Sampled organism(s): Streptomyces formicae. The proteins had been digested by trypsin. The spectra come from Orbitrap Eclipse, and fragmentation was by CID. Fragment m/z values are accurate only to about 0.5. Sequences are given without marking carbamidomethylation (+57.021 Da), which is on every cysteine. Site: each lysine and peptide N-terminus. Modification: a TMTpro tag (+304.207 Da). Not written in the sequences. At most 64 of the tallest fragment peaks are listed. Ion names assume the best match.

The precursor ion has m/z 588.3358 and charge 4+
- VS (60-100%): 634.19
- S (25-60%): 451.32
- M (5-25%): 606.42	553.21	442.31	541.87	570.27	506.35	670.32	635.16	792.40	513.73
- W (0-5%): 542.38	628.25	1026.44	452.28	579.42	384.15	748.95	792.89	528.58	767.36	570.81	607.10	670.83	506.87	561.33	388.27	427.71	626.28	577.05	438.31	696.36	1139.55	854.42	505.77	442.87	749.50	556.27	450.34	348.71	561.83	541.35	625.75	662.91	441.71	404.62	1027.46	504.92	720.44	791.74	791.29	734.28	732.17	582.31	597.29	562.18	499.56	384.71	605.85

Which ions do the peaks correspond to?
ion	m/z
y2++ or y6+++	442.31
y1	451.32
y1 isotope	452.28
y3++	506.35
b7++	513.73
y4++	541.87
b8-H2O++	561.33
b8++	570.27
y5++	606.42
b10++	670.32
y8++	748.95
b4	767.36
y9++	792.40
b7	1026.44
b7 isotope	1027.46

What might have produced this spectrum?
1. YNNASGDIEAQKK (0.99)